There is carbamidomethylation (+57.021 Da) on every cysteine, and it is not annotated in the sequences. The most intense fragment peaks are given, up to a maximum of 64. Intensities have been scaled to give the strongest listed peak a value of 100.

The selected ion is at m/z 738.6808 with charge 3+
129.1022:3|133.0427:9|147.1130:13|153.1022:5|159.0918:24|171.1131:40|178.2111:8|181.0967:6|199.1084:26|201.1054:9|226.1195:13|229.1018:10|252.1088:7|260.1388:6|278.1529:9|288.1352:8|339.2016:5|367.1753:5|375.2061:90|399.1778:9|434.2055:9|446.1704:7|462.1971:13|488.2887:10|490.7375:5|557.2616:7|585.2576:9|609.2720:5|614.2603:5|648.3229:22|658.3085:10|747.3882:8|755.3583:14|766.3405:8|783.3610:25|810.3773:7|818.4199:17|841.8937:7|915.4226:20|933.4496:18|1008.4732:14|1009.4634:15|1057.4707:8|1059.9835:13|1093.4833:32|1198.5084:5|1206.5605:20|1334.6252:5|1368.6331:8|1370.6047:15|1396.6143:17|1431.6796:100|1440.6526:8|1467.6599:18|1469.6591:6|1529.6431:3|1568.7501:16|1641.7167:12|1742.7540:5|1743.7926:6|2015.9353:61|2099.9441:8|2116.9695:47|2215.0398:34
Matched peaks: 147.11 = y1; 278.15 = y2; 375.21 = y3; 488.29 = y4; 648.32 = y5; 747.39 = y6; 818.42 = y7; 933.45 = y8; 1093.48 = y9; 1206.56 = y10; 1334.63 = y11; 1431.68 = y12; 1568.75 = y13; 841.89 = y14^2; 915.42 = y15^2; 2015.94 = y16; 2116.97 = y17; 199.11 = b2; 783.36 = b6; 1008.47 = b8; 1396.61 = b11; 1467.66 = b12; 129.10 = y1-H2O; 2099.94 = y17-NH3; 181.10 = b2-H2O; 367.18 = b3-H2O; 766.34 = b6-NH3; 171.11 = a2; 755.36 = a6; 201.11 = int(PM-CO); 226.12 = int(PQ); 229.10 = int(PM); 252.11 = int(NH); 260.14 = int(TW-CO); 288.14 = int(TW); 339.20 = int(PQI); 399.18 = int(FNH); 446.17 = int(CDAV); 585.26 = int(WFNH); 614.26 = int(PQICD); 133.04 = imm C(cam); 159.09 = imm W
Proposed peptide: PTWFNHPQICDAVCLPMK
P(correct): 99%
Competing matches: none close
Mods: only the fixed ones
Elemental formula: C99H148N26O26S3
Monoisotopic mass: 2213.0220 Da
Matched intensity: 79%
Backbone bonds with an ion: 17 of 17
Precursor neutral mass: 2213.021 Da

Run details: The study covers Spodoptera frugiperda and Trichoplusia ni. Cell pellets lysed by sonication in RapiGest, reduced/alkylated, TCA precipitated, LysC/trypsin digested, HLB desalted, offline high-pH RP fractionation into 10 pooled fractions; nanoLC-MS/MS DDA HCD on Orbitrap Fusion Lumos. Sample conditions: strain: High Five; material: cells; extract: tryptic peptides, high pH reversed-phase prefractionated; method: MaxQuant Andromeda peak list, HCD FTMS. The digest was prepared with trypsin. Processing: isotope clusters collapsed and converted to charge 1; other peaks left as measured.